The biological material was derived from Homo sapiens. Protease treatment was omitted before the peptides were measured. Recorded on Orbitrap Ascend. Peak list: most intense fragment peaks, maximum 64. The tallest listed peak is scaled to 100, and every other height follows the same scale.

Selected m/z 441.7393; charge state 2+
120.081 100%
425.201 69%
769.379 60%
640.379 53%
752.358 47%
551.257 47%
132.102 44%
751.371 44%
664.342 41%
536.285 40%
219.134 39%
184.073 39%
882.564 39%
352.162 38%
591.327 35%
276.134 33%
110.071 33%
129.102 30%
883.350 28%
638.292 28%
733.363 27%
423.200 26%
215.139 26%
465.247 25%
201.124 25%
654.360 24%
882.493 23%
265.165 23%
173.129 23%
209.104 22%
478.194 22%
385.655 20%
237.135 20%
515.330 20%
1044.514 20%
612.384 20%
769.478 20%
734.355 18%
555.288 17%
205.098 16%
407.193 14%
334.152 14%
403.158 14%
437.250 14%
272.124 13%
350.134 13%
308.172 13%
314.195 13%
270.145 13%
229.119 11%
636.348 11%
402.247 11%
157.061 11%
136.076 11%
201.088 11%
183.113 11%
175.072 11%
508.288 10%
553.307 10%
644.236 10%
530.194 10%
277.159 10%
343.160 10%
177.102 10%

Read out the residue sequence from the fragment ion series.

Precursor (2+) at m/z 441.7393: neutral mass 881.464 Da.

y ions read from the C-terminal end; the starting point is water plus a proton (19.018):
y1 132.102: +113.084 = L/I
y2 219.134: +87.032 = S
y? 555.288: +336.154 = a gap (residues unknown)
y? 654.360: +99.072 = V
y? 769.379: +115.019 = D
From the last y ion to the intact peptide (MH+): 113.09 = L/I

b ladder, starting at 1.007 for a proton, read from the N-terminus:
b2 229.119: +228.112 = a gap that could be D + L/I, or E + V, or M + P
b4 465.247: +236.128 = a gap that could be H + V
b5 536.285: +71.038 = A
b6 664.342: +128.057 = Q
b7 751.371: +87.029 = S
Last b ion to whole peptide (MH+, less water): 113.09 = L/I

Across the two ladders, b 465.247 to the complement of y 555.288: 137.06 = H

So the match is IDVHAQSL, and its mass works out to 881.461 Da. Note that the steps do not separate L from I.

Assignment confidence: 99%
Interpreted peaks: immonium H (110.071); y1 (132.102); a2 (201.124); y2 (219.134); b2 (229.119); VHA internal (308.172); DVH internal (352.162); DVHA internal (423.200); a4 (437.250); b4 (465.247); a5 (508.288); b5 (536.285); y5 (555.288); y6-H2O (636.348); y6 (654.360); b6 (664.342); b7-H2O (733.363); b7-NH3 (734.355); b7 (751.371); y7-NH3 (752.358); y7 (769.379)